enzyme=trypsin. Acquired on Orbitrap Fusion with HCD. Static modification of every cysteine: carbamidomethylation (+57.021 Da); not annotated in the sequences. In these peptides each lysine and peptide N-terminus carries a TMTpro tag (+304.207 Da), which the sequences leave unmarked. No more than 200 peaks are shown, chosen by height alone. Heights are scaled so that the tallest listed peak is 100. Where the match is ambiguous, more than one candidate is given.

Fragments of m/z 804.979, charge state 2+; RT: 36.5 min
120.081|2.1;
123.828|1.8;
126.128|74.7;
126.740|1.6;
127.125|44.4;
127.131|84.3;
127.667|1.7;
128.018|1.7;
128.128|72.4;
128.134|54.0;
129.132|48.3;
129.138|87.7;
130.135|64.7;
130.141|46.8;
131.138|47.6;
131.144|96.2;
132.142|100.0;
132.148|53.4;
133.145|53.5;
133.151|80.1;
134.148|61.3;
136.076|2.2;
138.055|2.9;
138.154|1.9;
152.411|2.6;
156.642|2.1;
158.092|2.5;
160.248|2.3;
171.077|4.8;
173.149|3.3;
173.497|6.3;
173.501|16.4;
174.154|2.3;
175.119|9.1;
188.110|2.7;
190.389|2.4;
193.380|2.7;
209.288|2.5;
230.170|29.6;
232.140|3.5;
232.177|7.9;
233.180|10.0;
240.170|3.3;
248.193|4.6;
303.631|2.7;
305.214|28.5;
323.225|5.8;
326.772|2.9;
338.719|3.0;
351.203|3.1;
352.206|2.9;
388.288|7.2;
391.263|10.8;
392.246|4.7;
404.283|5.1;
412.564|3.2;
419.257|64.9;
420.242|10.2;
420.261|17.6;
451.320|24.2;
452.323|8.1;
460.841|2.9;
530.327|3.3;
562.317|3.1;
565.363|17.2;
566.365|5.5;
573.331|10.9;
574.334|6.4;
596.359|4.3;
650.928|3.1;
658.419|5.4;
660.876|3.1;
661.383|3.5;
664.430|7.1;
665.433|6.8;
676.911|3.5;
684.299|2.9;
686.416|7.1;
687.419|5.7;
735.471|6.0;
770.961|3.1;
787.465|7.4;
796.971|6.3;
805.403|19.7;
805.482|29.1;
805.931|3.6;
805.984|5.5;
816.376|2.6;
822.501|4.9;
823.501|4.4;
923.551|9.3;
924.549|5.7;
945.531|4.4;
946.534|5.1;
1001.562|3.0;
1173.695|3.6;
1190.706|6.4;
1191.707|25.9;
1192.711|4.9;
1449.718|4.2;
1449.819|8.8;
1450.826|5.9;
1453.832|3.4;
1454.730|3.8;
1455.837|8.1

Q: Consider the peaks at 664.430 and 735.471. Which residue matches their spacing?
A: The gap amounts to 71.041; the matching residue is alanine (A) at residue mass 71.037.

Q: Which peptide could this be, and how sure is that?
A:
  NPGITSAVNK	0.99

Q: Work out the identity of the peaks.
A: 451.320 [y1], 565.363 [y2], 664.430 [y3], 735.471 [y4], 822.501 [y5], 923.551 [y6], 1190.706 [y9], 419.257 [b1], 573.331 [b3], 686.416 [b4], 787.465 [b5], 945.531 [b7], 391.263 [a1], 658.419 [a4], 305.214 [cleaved tag], 126.128 [reporter ion], 127.125 [reporter ion], 127.131 [reporter ion], 128.128 [reporter ion], 128.134 [reporter ion], 129.132 [reporter ion], 129.138 [reporter ion], 130.135 [reporter ion], 130.141 [reporter ion], 131.138 [reporter ion], 131.144 [reporter ion], 132.142 [reporter ion], 132.148 [reporter ion], 133.145 [reporter ion], 133.151 [reporter ion], 134.148 [reporter ion], 420.261 [b1 iso1], 452.323 [y1 iso1], 566.365 [y2 iso1], 574.334 [b3 iso1], 687.419 [b4 iso1], 823.501 [y5 iso1], 924.549 [y6 iso1], 946.534 [b7 iso1]

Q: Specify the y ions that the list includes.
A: y1, y2, y3, y4, y5, y6 and y9.